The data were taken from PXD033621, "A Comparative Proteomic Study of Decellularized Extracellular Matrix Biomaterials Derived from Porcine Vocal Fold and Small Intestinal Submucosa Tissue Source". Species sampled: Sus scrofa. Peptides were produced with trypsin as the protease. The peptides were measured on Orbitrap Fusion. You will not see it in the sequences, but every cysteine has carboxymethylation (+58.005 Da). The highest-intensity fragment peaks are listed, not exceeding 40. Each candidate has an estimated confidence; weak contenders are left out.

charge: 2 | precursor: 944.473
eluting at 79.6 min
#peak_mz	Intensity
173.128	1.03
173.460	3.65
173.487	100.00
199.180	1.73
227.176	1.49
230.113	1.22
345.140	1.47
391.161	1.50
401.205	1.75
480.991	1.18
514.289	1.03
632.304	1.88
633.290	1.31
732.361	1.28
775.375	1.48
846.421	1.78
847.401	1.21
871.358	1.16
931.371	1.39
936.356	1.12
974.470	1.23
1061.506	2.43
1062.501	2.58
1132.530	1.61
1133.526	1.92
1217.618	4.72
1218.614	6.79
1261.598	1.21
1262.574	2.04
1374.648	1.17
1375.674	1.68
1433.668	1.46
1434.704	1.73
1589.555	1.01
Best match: SIEALLEASQAQDAQASR, 0.90
Molecular formula: C77H130N24O31 | Explained intensity: 12% | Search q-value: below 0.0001
Ion assignments: 775.375 (y7); 846.421 (y8); 974.470 (y9); 1061.506 (y10); 1132.530 (y11); 1261.598 (y12); 1374.648 (y13); 401.205 (b4); 514.289 (b5); 173.128 (a2); 1062.501 (y10 isotope); 1133.526 (y11 isotope)